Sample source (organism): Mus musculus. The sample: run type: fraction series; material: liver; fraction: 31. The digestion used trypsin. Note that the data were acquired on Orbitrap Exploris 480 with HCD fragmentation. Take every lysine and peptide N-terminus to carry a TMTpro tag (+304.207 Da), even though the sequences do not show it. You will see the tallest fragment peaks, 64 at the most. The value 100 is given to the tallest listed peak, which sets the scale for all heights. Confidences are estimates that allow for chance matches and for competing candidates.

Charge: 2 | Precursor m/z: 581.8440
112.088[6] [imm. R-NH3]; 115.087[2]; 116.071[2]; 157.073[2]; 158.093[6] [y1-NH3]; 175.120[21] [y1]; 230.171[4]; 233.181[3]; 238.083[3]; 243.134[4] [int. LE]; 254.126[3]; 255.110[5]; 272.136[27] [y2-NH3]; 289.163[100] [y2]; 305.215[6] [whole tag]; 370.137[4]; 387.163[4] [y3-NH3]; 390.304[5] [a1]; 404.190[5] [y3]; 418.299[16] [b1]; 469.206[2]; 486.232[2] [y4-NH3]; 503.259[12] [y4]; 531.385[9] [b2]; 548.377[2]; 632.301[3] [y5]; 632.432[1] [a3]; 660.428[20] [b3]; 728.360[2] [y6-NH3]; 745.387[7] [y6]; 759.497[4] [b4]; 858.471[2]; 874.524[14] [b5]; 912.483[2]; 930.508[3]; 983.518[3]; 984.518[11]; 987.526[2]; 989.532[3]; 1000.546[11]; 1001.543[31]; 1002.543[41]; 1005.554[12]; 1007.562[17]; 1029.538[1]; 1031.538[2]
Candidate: LLEVDNR
How sure: confident
Modified residues: only the fixed ones | Chemical formula: C44[13C]7H88N12[15N]2O16 | Mass error: +4.8 ppm | Matched intensity: 61% | Bonds covered: 6 of 6 | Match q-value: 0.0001 | Precursor neutral mass: 1161.673 Da